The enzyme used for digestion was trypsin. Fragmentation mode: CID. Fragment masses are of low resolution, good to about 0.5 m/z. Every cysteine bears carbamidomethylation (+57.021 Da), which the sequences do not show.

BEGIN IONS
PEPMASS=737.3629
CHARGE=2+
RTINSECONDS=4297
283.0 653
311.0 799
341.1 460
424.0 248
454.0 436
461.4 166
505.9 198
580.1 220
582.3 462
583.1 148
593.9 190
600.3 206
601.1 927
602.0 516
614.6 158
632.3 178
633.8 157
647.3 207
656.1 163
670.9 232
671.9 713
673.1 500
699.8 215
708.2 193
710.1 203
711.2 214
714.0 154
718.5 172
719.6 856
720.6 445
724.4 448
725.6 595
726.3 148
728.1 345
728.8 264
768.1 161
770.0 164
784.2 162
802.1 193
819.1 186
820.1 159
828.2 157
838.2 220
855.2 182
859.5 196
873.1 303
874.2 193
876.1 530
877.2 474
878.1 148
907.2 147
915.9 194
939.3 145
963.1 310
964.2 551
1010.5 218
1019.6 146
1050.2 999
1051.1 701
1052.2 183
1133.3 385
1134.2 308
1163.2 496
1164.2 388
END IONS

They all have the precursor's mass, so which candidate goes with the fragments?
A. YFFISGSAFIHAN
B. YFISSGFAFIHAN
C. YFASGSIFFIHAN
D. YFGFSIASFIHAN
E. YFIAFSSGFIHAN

The answer is B. In terms of matched b and y ions, the counts are 12 for A, 17 for B, 11 for C, 11 for D and 12 for E.

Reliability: 0.99
Marked peaks: y10+ = 1050.2; y5+ = 601.1; b2+ = 311.0; y6+ = 671.9; y10+ M+1 = 1051.1; a2+ = 283.0; y8+ = 876.1; y11+ = 1163.2; y11++ = 582.3; y3+ = 341.1; y4+ = 454.0; y11+ M+1 = 1164.2; b10+ = 1133.3; parent-H2O++ = 728.1; y9+ = 963.1; b10+ M+1 = 1134.2; b8+ = 873.1; b3+ = 424.0; b5-H2O+ = 580.1; b8+ M+1 = 874.2; b7+ = 802.1; y7+ = 819.1; b8-H2O+ = 855.2; b7-H2O+ = 784.2